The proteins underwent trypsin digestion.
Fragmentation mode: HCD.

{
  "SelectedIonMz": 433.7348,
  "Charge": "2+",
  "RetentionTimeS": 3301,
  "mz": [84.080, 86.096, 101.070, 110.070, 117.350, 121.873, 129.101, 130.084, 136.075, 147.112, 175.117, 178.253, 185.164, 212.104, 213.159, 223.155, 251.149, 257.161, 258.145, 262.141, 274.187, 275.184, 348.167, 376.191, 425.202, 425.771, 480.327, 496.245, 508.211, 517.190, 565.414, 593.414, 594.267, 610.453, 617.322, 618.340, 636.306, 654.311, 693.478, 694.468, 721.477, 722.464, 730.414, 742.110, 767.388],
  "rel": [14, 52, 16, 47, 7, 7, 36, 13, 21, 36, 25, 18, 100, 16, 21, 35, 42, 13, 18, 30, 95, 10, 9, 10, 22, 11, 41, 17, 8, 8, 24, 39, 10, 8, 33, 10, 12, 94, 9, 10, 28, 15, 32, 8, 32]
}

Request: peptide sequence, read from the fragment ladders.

Taking the precursor at m/z 433.7348 with its charge of 2+, we get a neutral mass of 865.455 Da.

The y series is read from the C-terminus and starts from water plus a proton (19.018):
y1 147.112: +128.094 = K
y2 262.141: +115.029 = D
y3 425.202: +163.061 = Y
y4 496.245: +71.043 = A
y6 654.311: +158.066 = a gap consistent with A + S, or G + T
y7 767.388: +113.077 = L/I
Delta (MH+ - last y): 99.07 = V

Putting the steps together: VL[158.066]AYDK. This is not a full sequence. L is written for L/I.

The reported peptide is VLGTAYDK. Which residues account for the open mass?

GT accounts for the 158.066 gap (calc. 158.069).
The whole peptide comes to 865.455 Da, against 865.455 measured.

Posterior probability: 99%
Peak labels: immonium K-NH3 84.080, immonium L/I 86.096, y1-H2O 129.101, y1-NH3 130.084, immonium Y 136.075, y1 147.112, a2 185.164, b2 213.159, y2 262.141, y3 425.202, y4 496.245, y6-H2O 636.306, y6 654.311, y7 767.388